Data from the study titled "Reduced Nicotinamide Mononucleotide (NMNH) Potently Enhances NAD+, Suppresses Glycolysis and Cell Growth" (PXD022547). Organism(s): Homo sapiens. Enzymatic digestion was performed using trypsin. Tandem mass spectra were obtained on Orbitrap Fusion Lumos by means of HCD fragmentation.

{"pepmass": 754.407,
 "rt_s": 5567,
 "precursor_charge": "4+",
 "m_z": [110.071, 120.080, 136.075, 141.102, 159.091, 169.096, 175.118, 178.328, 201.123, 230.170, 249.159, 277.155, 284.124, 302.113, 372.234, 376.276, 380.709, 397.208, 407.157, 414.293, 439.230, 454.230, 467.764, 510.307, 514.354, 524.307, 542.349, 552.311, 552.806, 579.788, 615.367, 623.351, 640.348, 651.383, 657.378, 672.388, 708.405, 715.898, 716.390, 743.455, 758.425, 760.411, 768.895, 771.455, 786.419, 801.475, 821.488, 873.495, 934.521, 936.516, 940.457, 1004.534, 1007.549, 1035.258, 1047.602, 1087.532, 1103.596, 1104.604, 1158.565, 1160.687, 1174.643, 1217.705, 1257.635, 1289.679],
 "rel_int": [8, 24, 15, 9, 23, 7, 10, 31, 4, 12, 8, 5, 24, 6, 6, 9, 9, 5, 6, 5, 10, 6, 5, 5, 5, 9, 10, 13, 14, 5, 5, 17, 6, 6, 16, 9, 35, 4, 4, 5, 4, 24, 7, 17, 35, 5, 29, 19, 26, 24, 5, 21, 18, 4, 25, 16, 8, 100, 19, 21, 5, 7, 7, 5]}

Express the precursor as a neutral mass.
3013.599 Da, calculated as (m/z − 1.00728) × 4.

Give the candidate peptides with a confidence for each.
AADK[TMT6plex]GVYIIGSSGFDSIPADLGVIYTR (very strong, 99%)

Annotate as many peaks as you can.
175.118 y_1, 439.230 y_3, 552.311 y_4, 651.383 y_5, 708.405 y_6, 821.488 y_7, 936.516 y_8, 1007.549 y_9, 1104.604 y_10, 552.806 y_10++, 615.367 b_4, 672.388 b_5, 771.455 b_6, 934.521 b_7, 467.764 b_7++, 1047.602 b_8, 524.307 b_8++, 1160.687 b_9, 1217.705 b_10, 1004.534 b_18++, 715.898 b_13-H2O++, 716.390 b_13-NH3++, 141.102 internal-PA-CO, 169.096 internal-PA, 201.123 internal-SI, 249.159 internal-YI-CO, 277.155 internal-YI, 284.124 internal-PAD, 397.208 internal-IPAD, 407.157 internal-SGFD, 454.230 internal-PADLG, 514.354 internal-K[TMT6plex]GV, 120.080 imm(F), 136.075 imm(Y), 230.170 cleaved tag

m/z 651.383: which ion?
The peak at m/z 651.383 is y_5: the last 5 residues (VIYTR), charge 1+.

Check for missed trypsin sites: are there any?
The chain stayed uncut after K4, which makes 1.